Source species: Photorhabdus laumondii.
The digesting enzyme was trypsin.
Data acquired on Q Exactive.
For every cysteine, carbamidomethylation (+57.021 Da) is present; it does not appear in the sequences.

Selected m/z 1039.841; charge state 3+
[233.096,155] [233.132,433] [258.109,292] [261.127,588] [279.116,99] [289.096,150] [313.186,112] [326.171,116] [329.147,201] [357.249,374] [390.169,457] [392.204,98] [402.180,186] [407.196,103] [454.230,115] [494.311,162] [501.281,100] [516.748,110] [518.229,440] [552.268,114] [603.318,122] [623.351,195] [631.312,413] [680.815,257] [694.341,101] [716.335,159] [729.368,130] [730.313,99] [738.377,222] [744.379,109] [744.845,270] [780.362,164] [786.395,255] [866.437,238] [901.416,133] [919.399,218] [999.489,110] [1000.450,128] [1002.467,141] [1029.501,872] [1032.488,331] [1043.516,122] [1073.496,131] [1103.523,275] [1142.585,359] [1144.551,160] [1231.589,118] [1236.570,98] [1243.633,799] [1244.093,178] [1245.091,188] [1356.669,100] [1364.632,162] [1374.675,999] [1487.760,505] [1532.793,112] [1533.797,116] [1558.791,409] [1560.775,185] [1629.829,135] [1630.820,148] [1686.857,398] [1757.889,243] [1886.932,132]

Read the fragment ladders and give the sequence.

Precursor m/z 1039.841 at 3+ works out to 3116.501 Da neutral mass.

y ions read from the C-terminal end; the starting point is water plus a proton (19.018):
y 357.249: +338.231 = a gap (residues unknown)
y 494.311: +137.062 = H
y 623.351: +129.040 = E
y 738.377: +115.026 = D
y 866.437: +128.060 = Q
y 1029.501: +163.064 = Y
y 1142.585: +113.084 = L/I
y 1243.633: +101.048 = T
y 1374.675: +131.042 = M
y 1487.760: +113.085 = L/I
y 1558.791: +71.031 = A
y 1629.829: +71.038 = A
y 1686.857: +57.028 = G
y 1757.889: +71.032 = A
y 1886.932: +129.043 = E
The last y ion falls 1230.58 short of MH+, which corresponds to a gap (residues unknown)

The b series is read from the N-terminus and starts from a proton (1.007):
b2 261.127: +260.120 = maybe L/I + M(+15.99), or P + Y; order not shown
b3 390.169: +129.042 = E
b4 518.229: +128.060 = Q
b5 631.312: +113.083 = L/I
b7 919.399: +288.087 = maybe C(+57.02) + Q; order not shown
b8 1032.488: +113.089 = L/I
b9 1103.523: +71.035 = A
b10 1231.589: +128.066 = Q

What the steps support is <gap 260.120>EQL<gap 288.087>LAQEAGAALMTLYQDEH<gap 338.231>; they leave the rest open. L stands for leucine or isoleucine, which have the same mass.

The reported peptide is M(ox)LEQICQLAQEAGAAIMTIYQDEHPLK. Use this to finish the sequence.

M(ox)L accounts for the 260.120 gap (calc. 260.119).
C(cam)Q accounts for the 288.087 gap (calc. 288.089).
PLK accounts for the 338.231 gap (calc. 338.232).
Total: 3116.498 Da calculated, 3116.501 Da from the precursor.

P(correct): 99%
Annotated peaks: 357.249 y3+, 494.311 y4+, 623.351 y5+, 738.377 y6+, 866.437 y7+, 1029.501 y8+, 1142.585 y9+, 1243.633 y10+, 1374.675 y11+, 1487.760 y12+, 744.379 y12++, 1558.791 y13+, 1629.829 y14+, 1686.857 y15+, 1757.889 y16+, 1886.932 y17+, 1043.516 y19++, 1244.093 y22++, 261.127 b2+, 390.169 b3+, 518.229 b4+, 631.312 b5+, 919.399 b7+, 1032.488 b8+, 1103.523 b9+, 1231.589 b10+, 1356.669 y11-H2O+, 999.489 y18-NH3++, 326.171 b3-CH4SO+, 454.230 b4-CH4SO+, 233.132 a2+, 603.318 a5+, 233.096 int. MT, 258.109 int. EQ, 289.096 int. CQ, 313.186 int. QLA, 329.147 int. AQE, 402.180 int. QIC, 1630.820 y14+ 13C